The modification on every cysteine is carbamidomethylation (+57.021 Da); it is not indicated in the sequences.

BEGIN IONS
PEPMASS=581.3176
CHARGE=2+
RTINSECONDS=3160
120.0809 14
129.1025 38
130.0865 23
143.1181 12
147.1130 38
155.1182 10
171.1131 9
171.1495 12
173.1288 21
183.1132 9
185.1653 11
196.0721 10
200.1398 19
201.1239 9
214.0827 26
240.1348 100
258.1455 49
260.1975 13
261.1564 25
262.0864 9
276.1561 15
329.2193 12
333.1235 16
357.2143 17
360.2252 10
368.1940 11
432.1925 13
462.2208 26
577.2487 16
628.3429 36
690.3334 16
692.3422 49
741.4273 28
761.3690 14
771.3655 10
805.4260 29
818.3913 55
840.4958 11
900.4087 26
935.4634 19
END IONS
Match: GTVVIGGM[+15.9949]AVNK
Est. probability: 0.99
Modifications: oxidation on M8
Formula: C49H88N14O16S
Calculated mass: 1160.6223 Da
Bond coverage: 6 of 11
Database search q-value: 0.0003
Species: Fusobacterium nucleatum
Neutral mass: 1160.621 Da
Residues the ladder does not order: G1-V3, G6-A9
Fragment assignments:
147.1130,y1+
261.1564,y2+
360.2252,y3+
692.3422,y7+
805.4260,y8+
258.1455,b3+
357.2143,b4+
129.1025,y1-H2O+
130.0865,y1-NH3+
628.3429,y7-CH4SO+
741.4273,y8-CH4SO+
840.4958,y9-CH4SO+
240.1348,b3-H2O+
329.2193,a4+
262.0864,int(GGM[+15.9949])
333.1235,int(GGM[+15.9949]A)
432.1925,int(M[+15.9949]AVN)

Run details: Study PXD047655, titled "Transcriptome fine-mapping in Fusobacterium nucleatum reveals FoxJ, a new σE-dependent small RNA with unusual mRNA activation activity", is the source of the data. In terms of species, the sample is from Fusobacterium nucleatum subsp. nucleatum ATCC 23726. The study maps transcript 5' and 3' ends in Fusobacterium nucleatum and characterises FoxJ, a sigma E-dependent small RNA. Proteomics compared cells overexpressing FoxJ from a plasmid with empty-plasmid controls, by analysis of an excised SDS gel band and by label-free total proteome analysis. Sample details: strain: ATCC 23726; material: cells; genome: NZ_CP028109.1. Protease used: trypsin. The measurements used Orbitrap Fusion as the mass spectrometer and HCD for fragmentation.